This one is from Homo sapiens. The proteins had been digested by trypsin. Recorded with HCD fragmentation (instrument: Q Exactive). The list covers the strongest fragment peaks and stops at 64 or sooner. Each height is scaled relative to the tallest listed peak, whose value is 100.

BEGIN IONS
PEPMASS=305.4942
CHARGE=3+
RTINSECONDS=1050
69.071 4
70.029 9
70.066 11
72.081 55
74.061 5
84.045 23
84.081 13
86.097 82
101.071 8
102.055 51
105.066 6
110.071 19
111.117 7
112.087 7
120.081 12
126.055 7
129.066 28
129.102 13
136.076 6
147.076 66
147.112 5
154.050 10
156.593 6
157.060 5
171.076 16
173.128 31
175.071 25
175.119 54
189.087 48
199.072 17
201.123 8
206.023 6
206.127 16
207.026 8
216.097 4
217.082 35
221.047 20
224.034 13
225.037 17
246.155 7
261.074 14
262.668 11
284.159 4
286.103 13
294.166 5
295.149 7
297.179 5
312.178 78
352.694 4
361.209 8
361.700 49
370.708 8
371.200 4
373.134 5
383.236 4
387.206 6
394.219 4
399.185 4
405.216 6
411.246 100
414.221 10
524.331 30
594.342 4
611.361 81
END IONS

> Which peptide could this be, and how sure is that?
SSSILDHR - highly likely, 85%

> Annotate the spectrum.
175.119 y1, 312.178 y2, 156.593 y2++, 370.708 y6++, 414.221 y7++, 175.071 b2, 294.166 y2-H2O, 295.149 y2-NH3, 361.700 y6-H2O++, 405.216 y7-H2O++, 157.060 b2-H2O, 147.076 a2, 86.097 L/I immonium, 110.071 H immonium, 112.087 R-NH3 immonium

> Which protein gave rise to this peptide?
Dual specificity protein phosphatase 12 (DUSP12, Q9UNI6), residues 231 to 238.

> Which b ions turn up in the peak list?
b2.

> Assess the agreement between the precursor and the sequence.
Theoretical m/z 305.4945; mass error -1.1 ppm.